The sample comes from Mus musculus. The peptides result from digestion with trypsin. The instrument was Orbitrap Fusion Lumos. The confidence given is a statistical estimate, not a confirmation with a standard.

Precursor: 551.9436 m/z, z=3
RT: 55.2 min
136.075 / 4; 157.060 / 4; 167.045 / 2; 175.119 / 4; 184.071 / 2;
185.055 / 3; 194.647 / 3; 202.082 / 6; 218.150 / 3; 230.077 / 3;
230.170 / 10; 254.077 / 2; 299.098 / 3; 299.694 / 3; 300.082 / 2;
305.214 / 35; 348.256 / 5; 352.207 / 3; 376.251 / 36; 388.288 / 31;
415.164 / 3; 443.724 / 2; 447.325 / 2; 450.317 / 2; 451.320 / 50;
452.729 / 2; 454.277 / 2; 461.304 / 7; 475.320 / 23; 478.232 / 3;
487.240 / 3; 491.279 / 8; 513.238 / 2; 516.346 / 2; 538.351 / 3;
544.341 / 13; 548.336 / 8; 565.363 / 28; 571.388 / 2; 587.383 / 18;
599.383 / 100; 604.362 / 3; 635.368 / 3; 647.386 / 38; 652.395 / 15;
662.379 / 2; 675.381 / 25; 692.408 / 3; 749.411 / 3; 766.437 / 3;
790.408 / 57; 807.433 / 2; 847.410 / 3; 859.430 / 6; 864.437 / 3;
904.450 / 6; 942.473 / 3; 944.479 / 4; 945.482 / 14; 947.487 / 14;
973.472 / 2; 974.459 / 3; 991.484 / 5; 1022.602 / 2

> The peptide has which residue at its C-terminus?
Lysine (K).

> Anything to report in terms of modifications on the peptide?
Yes, it carries a TMTpro tag on the N-terminus, phosphorylation on S3 and a TMTpro tag on K9.

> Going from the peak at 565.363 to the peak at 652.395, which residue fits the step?
That is a gap of 87.032, so it matches serine (S) (residue mass 87.032).

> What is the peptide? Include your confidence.
[+304.2071]-AVS[+79.9663]MDNSNK[+304.2071]
Conf.: 0.99

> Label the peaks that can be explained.
451.320 (y1), 565.363 (y2), 652.395 (y3), 766.437 (y4), 376.251 (b1), 475.320 (b2), 548.336 (y2-NH3), 635.368 (y3-NH3), 749.411 (y4-NH3), 864.437 (y5-NH3), 544.341 (b3-H3PO4), 675.381 (b4-H3PO4), 790.408 (b5-H3PO4), 904.450 (b6-H3PO4), 991.484 (b7-H3PO4), 348.256 (a1), 447.325 (a2), 184.071 (internal NS-H2O), 202.082 (internal NS), 230.077 (internal DN), 305.214 (tag ion)